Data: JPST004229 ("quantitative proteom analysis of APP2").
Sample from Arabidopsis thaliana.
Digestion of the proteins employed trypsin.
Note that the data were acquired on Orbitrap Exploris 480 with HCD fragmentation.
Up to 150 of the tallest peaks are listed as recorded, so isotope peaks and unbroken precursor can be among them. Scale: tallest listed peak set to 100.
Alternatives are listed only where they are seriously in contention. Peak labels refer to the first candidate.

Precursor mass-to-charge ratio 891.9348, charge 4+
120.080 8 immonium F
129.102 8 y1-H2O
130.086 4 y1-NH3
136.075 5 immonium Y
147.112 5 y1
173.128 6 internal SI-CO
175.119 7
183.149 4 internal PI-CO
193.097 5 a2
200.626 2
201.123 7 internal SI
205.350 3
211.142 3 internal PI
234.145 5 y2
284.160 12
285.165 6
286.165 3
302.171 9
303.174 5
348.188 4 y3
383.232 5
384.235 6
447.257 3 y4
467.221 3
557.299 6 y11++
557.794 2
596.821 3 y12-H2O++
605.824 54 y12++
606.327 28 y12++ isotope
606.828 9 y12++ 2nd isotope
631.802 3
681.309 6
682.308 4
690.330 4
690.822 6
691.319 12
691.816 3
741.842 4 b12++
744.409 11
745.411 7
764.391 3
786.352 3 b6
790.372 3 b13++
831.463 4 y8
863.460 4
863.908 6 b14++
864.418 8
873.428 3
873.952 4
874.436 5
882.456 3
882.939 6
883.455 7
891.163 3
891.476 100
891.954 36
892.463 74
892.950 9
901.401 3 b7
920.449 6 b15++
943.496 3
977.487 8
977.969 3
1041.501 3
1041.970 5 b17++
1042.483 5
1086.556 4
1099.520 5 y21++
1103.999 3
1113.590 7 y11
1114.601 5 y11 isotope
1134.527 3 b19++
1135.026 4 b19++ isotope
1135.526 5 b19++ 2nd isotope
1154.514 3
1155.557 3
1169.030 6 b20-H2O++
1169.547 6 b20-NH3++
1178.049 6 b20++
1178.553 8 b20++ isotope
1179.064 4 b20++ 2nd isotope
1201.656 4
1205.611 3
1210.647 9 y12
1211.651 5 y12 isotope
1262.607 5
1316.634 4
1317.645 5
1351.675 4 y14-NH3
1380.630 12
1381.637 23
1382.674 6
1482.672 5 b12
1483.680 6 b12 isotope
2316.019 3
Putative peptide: GYPIW(diox)HDPNRVDPFLNENASPPNASPSIVNSK
Match confidence: fair
Close rivals: none
Measured neutral mass: 3563.710 Da